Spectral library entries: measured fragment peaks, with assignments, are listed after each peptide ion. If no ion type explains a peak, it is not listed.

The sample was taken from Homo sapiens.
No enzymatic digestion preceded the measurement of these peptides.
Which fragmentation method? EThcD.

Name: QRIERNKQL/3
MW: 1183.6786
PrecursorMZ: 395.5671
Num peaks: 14
302.196 39 c2
415.283 40 c3
471.781 95 c7²⁺
535.812 78 c8²⁺
544.323 100 c4
642.381 98 z5
643.396 30 z5+H
700.426 46 c5
771.434 53 z6
814.465 72 c6
884.527 41 z7
942.566 41 c7
1041.624 57 z8+H
1070.627 18 c8
Match probability: 0.99

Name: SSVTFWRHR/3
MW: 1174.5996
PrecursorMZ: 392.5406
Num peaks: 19
147.077 8 a2
159.100 10 z1
319.673 12 z4²⁺
443.732 20 z6²⁺
451.741 33 y6²⁺
452.256 38 z3
453.266 21 z3+H
501.275 51 y7²⁺
536.787 10 z8²⁺
539.283 17 c5
544.791 25 y8²⁺
638.340 27 z4
639.349 33 z4+H
725.363 34 c6
881.464 34 c7
886.459 8 z6
887.463 43 z6+H
1018.522 100 c8
1073.558 21 z8+H
Match probability: 0.99

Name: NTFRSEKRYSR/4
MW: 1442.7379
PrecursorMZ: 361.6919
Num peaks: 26
216.098 21 b2
246.131 15 z2
355.210 16 y5²⁺
357.436 22 precursor-NH3⁴⁺
357.688 15 precursor-NH3⁴⁺ 13C
409.197 32 z3
410.219 15 y9³⁺
440.735 40 c7²⁺
441.235 44 c7²⁺ 13C
443.905 22 y10³⁺
455.239 20 z7²⁺
518.786 93 c8²⁺
533.288 26 z8²⁺
536.296 51 c4
541.299 50 y8²⁺
565.293 27 z4
600.316 36 c9²⁺
606.823 33 z9²⁺
607.328 35 z9²⁺ 13C
623.325 75 c5
643.832 100 c10²⁺
752.368 36 c6
823.441 26 z6+H
880.463 27 c7
910.473 17 z7+H
1213.640 16 z9+H
Match probability: 0.99

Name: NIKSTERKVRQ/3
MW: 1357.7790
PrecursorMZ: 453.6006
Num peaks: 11
460.294 37 c4
514.324 18 z4
561.338 25 c5
566.339 26 y9²⁺
615.375 64 c10²⁺
690.385 60 c6
799.476 31 z6
846.485 59 c7
900.520 29 z7
987.557 54 z8
1073.647 100 c9
Match probability: 0.99